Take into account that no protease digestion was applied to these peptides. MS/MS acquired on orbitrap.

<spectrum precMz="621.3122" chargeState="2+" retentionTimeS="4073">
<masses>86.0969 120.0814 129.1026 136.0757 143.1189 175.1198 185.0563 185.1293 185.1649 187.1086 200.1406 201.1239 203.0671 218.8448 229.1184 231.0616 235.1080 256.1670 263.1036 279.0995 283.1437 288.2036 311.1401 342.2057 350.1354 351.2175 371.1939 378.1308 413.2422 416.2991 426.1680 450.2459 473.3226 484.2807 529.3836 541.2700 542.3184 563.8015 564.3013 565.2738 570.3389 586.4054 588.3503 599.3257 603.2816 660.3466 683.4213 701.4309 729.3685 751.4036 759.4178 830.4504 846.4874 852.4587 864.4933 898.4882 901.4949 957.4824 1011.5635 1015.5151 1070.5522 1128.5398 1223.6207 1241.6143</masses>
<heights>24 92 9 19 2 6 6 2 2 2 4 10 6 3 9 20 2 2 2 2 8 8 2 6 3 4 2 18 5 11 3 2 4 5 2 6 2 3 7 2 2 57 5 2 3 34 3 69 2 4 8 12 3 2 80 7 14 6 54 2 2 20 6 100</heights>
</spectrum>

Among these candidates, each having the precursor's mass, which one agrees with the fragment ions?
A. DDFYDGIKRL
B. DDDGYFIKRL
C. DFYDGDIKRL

A, namely DDFYDGIKRL. b and y ions matched to peaks: 11 for A, 6 for B and 8 for C.

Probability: 99%
Peak assignments: {"1241.6143": "prec", "120.0814": "immonium F", "864.4933": "y7", "701.4309": "y6", "586.4054": "y5", "1011.5635": "y8", "86.0969": "immonium L/I", "231.0616": "b2", "136.0757": "immonium Y", "378.1308": "b3", "416.2991": "y3", "288.2036": "y2", "283.1437": "int(FY-CO)", "203.0671": "a2", "351.2175": "y6 2+", "563.8015": "y9 2+", "350.1354": "a3", "683.4213": "y6-H2O", "426.1680": "int(DFY)", "846.4874": "y7-H2O", "529.3836": "y4", "263.1036": "int(DF)", "235.1080": "int(DF-CO)", "311.1401": "int(FY)", "279.0995": "int(YD)"}